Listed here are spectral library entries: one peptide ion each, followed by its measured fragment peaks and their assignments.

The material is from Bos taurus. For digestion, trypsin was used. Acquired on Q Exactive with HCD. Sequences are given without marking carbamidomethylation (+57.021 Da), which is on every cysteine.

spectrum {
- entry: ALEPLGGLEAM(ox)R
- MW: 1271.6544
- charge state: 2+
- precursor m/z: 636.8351
       mz   rel_int       Ion
-----------------------------
  147.113        58
  155.081        26
  157.134        72        a2
  159.113        57
  169.097        13
  173.093        17
  175.118        22        y1
  183.149        39
  185.056        23
  185.128        56        b2
  185.165        31
  187.108        61
  187.145        14
  189.087        13
  201.123        21
  203.067        14
  211.144        25
  214.119        22
  229.119        23
  230.114        14
  235.118        22
  244.166        26
  245.076        14
  246.127        44
  262.140        22
  274.123        16
  285.159        34
  286.176        14        a3
  301.187        50
  303.975        38
  348.174        73
  376.168        15    y3-NH3
  389.148        28
  394.717        21
  409.209        32
  430.229        32
  436.219        13
  480.253       100     y9 2+
  491.197        66
  522.237        18        y4
  529.302        49
  573.284        15
  600.335        41
  620.240        22
  628.329        13
  685.371        13
  692.340        25        y6
  696.357        13
  735.370        26
  747.401        17
  749.361        78        y7
  788.406        27
  791.391        21
  799.459        54
  826.434        14
  848.436        15
  862.446        28        y8
  895.499        29  y9-CH4SO
  897.486        17
  959.503        70        y9
  987.530        50
 1073.574        28
 1086.602        28
 1087.591        14
}
Conf.: confident, 99%

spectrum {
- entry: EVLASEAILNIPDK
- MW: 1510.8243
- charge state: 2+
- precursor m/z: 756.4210
       mz   rel_int       Ion
-----------------------------
  147.113        19        y1
  159.092        16
  171.113        11
  173.128         6
  175.120        12
  183.114        11
  199.109         8
  200.140         9
  201.088        11
  201.123        34        a2
  211.108         8    b2-H2O
  216.099         7
  216.862        50
  228.135         8
  229.118        31        b2
  272.171         9
  303.999         8
  324.193        18    b3-H2O
  328.151        17
  342.202        16        b3
  347.194         7
  357.250        11
  359.193        46        y3
  360.165         9
  364.151         9
  370.151        13
  386.217         7
  388.162        12
  413.238         9        b4
  441.232        19
  459.236        15
  469.222        18
  472.263         7
  487.229        18
  568.295         8
  586.310        18
  697.400       100
  700.380         7
  741.423         7
  759.435        15
  795.430         7    b8-H2O
  812.433        44
  815.464        28
  828.511        11
  858.504         7
  883.525        15        y8
  914.528        11
  925.513        44
  959.553        34
  968.581         8
 1001.559        18
 1012.564        12        y9
 1024.583        63
 1072.634        28
 1099.600        30       y10
 1123.645        19
 1148.632         7
 1156.633        10
 1170.638        21       y11
 1185.716         9
 1283.709        13       y12
 1285.676         7
 1313.625         7
 1314.776         7
}
Conf.: confident, 99%

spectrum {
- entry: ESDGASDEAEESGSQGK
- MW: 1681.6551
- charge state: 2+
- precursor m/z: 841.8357
       mz   rel_int       Ion
-----------------------------
  188.917        13
  189.086        14        a2
  204.135        27        y2
  215.750       100
  215.776        91
  303.975        45
  314.097        18    b3-H2O
  318.695        13
  371.118        65    b4-H2O
  442.156        32    b5-H2O
  476.247        26        y5
  529.184        17    b6-H2O
  563.277        45        y6
  692.314        45        y7
  692.918        15
  821.369        39        y8
  892.404        63        y9
  951.744        13
 1021.451        29       y10
 1043.950        15
 1136.472        41       y11
 1137.490        22
 1223.504        98       y12
 1351.584        16       y14
}
Conf.: confident, 99%

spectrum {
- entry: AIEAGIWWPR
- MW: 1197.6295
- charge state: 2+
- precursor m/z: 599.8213
       mz   rel_int       Ion
-----------------------------
  143.119        14
  147.113        19
  157.134        44        a2
  173.128        43
  175.119        11        y1
  185.129        28        b2
  186.915         9
  199.181         9
  201.123        14
  216.288       100
  216.314        20
  226.117        15
  227.177        13
  244.093        23
  246.180        11
  272.171        23        y2
  303.990        31
  349.736        10
  411.148        10
  441.313         8
  458.247        10        y3
  460.750        13
  461.254        15
  486.261         9
  492.293        10
  640.351        11
  644.331        26        y4
  671.418        21
  742.456        25
  780.350        12
  814.427        14        y6
  853.440        10
  855.541        25
  885.473        22        y7
  886.496        16
  893.447        10
  914.469        14
  921.485        16
 1014.512        38        y8
 1031.764        12
}
Conf.: confident, 99%

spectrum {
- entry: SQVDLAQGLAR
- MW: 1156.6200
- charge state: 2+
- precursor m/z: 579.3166
       mz   rel_int       Ion
-----------------------------
  143.082         9
  147.113        34
  175.119        19        y1
  181.061        22
  185.165        25
  187.143        28
  199.071        15    b2-NH3
  201.087         9
  201.123        15
  211.107         9
  213.160        11
  215.139        16
  215.828        11
  215.855        61
  216.098        77        b2
  217.181        10
  217.200        11
  228.133        12
  237.124        19
  244.128        16
  244.166        25
  249.160        10
  253.130        15
  260.197        24
  272.124        14
  272.171       100
  303.965        10
  304.007        11
  315.167        12        b3
  357.069        10
  357.139        10
  416.262        12        y4
  480.251        10
  497.276        12
  505.262        13
  513.315        12
  515.287        10
  525.265        11    b5-H2O
  544.325        12        y5
  570.311        11 prec-H2O 2+
  570.794         8
  598.319         9
  615.357        39        y6
  616.331        89
  618.345         9
  656.337         9
  708.299        29
  719.391        14
  728.449        26        y7
  729.415        27
  763.364        11
  798.412        22
  830.447        14
  836.348         9
  843.467        63        y8
  869.471        19
  875.405        11
  887.483        76
  897.477        30
  913.476        13
  917.432         9
  931.497        23
  942.542        68        y9
 1010.553        10
}
Conf.: confident, 99%

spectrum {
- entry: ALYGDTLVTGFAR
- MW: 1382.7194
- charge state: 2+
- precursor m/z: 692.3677
       mz   rel_int       Ion
-----------------------------
  147.113        10
  157.097         8
  157.133        60        a2
  173.129         5 internal-VT-CO
  175.120        11        y1
  185.128        36        b2
  201.123        10 internal-VT
  215.139         6 internal-TL
  217.081         4 internal-DT
  221.092         9 internal-YG
  229.155         4
  246.156         5        y2
  249.160         9 internal-LY-CO
  253.130         6
  264.134         4
  267.146         6
  277.155         4 internal-LY
  303.171         5
  303.998         8
  310.176         8
  336.118        21 internal-YGD
  348.193         7        b3
  369.177         4
  387.186         5 internal-GDTL
  393.223         4        y3
  405.214         4        b4
  437.167         7 internal-YGDT
  449.204         4 internal-LYGD
  450.247        26        y4
  510.291         4
  520.240         4        b5
  522.255         5
  532.239         5
  550.252         9
  551.295        70        y5
  591.305         8 y11-H2O 2+
  600.308         8    y11 2+
  601.367        10
  603.275         4    b6-H2O
  621.294         6        b6
  650.362        81        y6
  657.359        11
  675.346         5
  683.359         4 prec-H2O 2+
  694.347         6
  728.399        11
  734.368         5        b7
  763.451        39        y7
  825.377         4
  828.492        11
  864.495        49        y8
  875.476         8
  876.463         6
  927.558         5
  954.417         4
  979.521        32        y9
  990.495         6
 1018.532         9   y10-H2O
 1036.542       100       y10
 1042.586        11
 1181.599         6   y11-H2O
 1182.583         5   y11-NH3
 1199.607        70       y11
 1230.650         7
}
Conf.: confident, 99%